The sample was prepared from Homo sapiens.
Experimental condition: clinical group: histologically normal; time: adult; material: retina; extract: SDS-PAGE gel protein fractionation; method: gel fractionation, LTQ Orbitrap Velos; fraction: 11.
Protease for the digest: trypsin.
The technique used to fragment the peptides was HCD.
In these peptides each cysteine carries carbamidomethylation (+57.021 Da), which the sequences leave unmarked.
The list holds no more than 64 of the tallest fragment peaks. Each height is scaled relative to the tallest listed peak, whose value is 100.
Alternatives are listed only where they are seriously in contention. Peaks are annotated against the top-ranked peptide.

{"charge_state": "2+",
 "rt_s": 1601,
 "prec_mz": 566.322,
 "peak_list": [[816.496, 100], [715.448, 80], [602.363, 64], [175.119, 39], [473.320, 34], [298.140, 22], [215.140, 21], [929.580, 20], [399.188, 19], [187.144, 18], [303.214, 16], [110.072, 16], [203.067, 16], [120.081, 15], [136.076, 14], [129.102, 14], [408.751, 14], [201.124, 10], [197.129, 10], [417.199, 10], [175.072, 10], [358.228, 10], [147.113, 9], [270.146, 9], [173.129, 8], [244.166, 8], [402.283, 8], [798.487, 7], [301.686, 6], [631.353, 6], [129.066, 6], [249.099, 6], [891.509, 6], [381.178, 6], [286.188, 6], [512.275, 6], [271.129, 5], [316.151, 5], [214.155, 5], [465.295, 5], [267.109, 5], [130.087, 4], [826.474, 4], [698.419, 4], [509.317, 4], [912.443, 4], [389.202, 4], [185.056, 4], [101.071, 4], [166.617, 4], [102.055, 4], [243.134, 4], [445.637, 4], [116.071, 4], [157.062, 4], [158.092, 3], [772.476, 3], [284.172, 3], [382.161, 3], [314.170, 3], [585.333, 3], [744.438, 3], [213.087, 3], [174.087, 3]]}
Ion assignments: 102.055 immonium E, 158.092 y1-NH3, 173.129 SL-CO internal, 175.072 a2, 175.119 y1, 185.056 b2-H2O, 187.144 LT-CO internal, 197.129 LT-H2O internal, 201.124 SL internal, 203.067 b2, 215.140 LT internal, 243.134 LE internal, 286.188 y2-NH3, 298.140 b3-H2O, 301.686 y5 2+, 303.214 y2, 314.170 LEA internal, 316.151 b3, 358.228 y6 2+, 389.202 a4, 399.188 b4-H2O, 402.283 y3, 408.751 y7 2+, 417.199 b4, 465.295 y8 2+, 473.320 y4, 512.275 b5-H2O, 585.333 y5-NH3, 602.363 y5, 698.419 y6-NH3, 715.448 y6, 798.487 y7-H2O, 816.496 y7, 929.580 y8
Ranking:
1. N[Deamidated]SLTLEAVKR [confident]
Modified residues: deamidation on N1
Calculated monoisotopic mass: 1130.6295 Da
Share of listed intensity explained: 76%
Bonds covered: 8 of 9
Protein: Phosphopentomutase (PGM2, Q96G03)
Protein positions: 28-37